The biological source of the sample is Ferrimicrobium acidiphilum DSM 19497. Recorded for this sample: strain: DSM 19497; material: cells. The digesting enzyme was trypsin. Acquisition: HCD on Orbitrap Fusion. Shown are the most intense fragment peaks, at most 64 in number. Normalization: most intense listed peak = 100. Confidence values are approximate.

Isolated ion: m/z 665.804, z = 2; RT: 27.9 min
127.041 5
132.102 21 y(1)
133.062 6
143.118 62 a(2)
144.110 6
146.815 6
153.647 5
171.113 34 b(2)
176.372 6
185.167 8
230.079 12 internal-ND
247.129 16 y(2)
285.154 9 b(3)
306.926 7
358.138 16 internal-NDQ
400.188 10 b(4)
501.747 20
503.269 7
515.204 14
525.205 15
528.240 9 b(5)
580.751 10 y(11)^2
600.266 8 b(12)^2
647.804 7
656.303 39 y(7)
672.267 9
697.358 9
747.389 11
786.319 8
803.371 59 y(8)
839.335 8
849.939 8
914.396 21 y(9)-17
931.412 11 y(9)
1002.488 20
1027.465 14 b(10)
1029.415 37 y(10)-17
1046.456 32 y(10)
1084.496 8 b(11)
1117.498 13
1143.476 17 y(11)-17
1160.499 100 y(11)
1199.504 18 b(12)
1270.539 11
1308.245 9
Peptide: AVNDQFGHSAGDL (almost certain)
PTMs: none; Chemical formula: C56H83N17O21; Monoisotopic mass: 1329.5949 Da; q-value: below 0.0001; Source protein: Phytochrome-like protein cph2 (cph22, A0A0D8FT54); Location: 435-447; Organism: Ferrimicrobium acidiphilum; Precursor neutral mass: 1329.593 Da; Residues whose order the peaks leave open: A1-V2, G7-A10